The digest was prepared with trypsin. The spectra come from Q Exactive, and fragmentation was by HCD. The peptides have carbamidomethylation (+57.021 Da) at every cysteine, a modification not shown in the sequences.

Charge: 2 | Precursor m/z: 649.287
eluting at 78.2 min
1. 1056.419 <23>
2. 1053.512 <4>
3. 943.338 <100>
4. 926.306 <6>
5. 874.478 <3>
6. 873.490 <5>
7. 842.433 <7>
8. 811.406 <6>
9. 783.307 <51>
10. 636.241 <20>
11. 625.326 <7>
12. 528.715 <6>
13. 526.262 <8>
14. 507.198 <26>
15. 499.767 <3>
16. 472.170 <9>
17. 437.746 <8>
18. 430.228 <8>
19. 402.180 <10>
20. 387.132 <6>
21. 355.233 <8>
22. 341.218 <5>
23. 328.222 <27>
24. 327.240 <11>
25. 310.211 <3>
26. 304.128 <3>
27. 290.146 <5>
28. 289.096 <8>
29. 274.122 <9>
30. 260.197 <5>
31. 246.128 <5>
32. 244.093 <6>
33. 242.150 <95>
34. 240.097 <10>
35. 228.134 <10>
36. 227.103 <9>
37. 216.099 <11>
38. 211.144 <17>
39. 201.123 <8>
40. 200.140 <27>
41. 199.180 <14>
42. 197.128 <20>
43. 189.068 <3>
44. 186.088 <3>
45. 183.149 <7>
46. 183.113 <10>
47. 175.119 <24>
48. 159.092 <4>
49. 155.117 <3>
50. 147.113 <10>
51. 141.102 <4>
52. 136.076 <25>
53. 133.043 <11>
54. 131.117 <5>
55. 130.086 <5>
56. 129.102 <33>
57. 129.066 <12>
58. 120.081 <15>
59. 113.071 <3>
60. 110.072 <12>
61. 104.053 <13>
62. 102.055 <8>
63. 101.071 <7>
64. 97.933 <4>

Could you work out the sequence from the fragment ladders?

The neutral mass of the precursor (m/z 649.287, 2+) is 1296.559 Da.

y series (read from the C-terminus; start 19.018, water plus a proton):
y1 175.119: +156.101 = R
y2 290.146: +115.027 = D
y4 507.198: +217.052 = tentatively C(+57.02) + G, order unknown
y5 636.241: +129.043 = E
y6 783.307: +147.066 = F
y7 943.338: +160.031 = C(+57.02)
y8 1056.419: +113.081 = L/I
What remains between the final y ion and the whole peptide (MH+)? 241.15 = tentatively L/I + Q, order unknown

b ladder from the N-terminus, baseline proton = 1.007:
b(n) 129.066: +128.059 = tentatively Q, or A + G, order unknown
b(n) 242.150: +113.084 = L/I
b(n) 355.233: +113.083 = L/I

Together the steps give <128.059>LLCFE<217.052>DR, with each open stretch written as its mass. Any L could be I.

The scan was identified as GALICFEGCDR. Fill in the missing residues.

Gap 128.059 -> GA (128.059)
Gap 217.052 -> GC[+57.0215] (217.052)
Peptide mass: 1296.559 Da (calculated).

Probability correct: 99%
What each peak is:
175.119 → y(1)
290.146 → y(2)
507.198 → y(4)
636.241 → y(5)
783.307 → y(6)
943.338 → y(7)
472.170 → y(7)^2
1056.419 → y(8)
528.715 → y(8)^2
129.066 → b(2)
242.150 → b(3)
355.233 → b(4)
926.306 → y(7)-NH3
101.071 → a(2)
327.240 → a(4)
246.128 → int. IC-CO
274.122 → int. IC
102.055 → imm E
120.081 → imm F
133.043 → imm C(cam)